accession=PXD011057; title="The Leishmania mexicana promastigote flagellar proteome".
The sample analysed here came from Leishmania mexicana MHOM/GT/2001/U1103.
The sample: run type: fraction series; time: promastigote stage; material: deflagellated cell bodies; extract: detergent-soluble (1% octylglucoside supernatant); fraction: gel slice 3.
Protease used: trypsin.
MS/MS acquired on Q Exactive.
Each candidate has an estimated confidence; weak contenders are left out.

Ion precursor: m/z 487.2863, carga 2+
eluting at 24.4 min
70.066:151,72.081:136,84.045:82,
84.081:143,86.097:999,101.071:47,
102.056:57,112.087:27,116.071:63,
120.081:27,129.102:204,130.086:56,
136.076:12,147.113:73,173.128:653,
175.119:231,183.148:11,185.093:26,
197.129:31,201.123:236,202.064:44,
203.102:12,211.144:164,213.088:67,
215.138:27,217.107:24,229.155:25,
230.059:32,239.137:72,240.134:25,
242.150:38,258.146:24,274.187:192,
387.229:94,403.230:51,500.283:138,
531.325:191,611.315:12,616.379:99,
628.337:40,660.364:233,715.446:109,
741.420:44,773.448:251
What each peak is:
  175.119 y1 +R
  274.187 y2 +V
  403.230 y3 +E
  531.325 y4 +K
  660.364 y5 +E
  773.448 y6 +L
  387.229 y6++
  201.123 b2 +SL
  173.128 a2
  240.134 EK-H2O internal
  258.146 EK internal
  72.081 imm(V)
  84.045 imm(E-H2O)
  84.081 imm(K-NH3)
  86.097 imm(L/I)
  102.056 imm(E)
  112.087 imm(R-NH3)
Call: SLLEKEVR
Confidence: 0.99
Mods: none
Monoisotopic mass: 972.5604 Da
Error: -2.4 ppm
Share of listed intensity explained: 69%
Bond coverage: 6 of 7
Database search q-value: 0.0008